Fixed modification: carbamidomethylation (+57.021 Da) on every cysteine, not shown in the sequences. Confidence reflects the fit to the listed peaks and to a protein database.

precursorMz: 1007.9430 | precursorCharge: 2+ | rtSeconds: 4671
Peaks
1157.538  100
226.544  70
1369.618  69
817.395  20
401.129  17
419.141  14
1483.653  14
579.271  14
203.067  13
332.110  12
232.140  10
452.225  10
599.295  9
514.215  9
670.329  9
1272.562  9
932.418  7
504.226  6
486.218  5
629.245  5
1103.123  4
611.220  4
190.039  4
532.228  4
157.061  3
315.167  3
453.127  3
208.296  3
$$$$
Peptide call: SDESLNPDPQDFAFGYGR, probability 0.99
Chemical formula: C88H123N23O32 | Precursor mass error: +0.5 ppm | Bonds covered: 13 of 17 | Measured neutral mass: 2013.871 Da
Peaks accounted for: 1157.538 [y10], 1369.618 [y12], 817.395 [y7], 401.129 [b4-H2O], 419.141 [b4], 1483.653 [y13], 579.271 [y10^2], 203.067 [b2], 332.110 [b3], 232.140 [y2], 452.225 [y4], 599.295 [y5], 514.215 [b5-H2O], 670.329 [y6], 1272.562 [y11], 932.418 [y8], 504.226 [a5], 629.245 [b6-NH3], 532.228 [b5], 315.167 [internal-SLN]

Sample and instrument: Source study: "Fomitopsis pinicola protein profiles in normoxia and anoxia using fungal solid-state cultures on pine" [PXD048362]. The sample was taken from Fomitopsis pinicola. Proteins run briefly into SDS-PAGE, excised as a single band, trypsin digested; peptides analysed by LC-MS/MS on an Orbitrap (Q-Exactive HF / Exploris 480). Digestion: trypsin. Acquisition instrument: Orbitrap Exploris 480.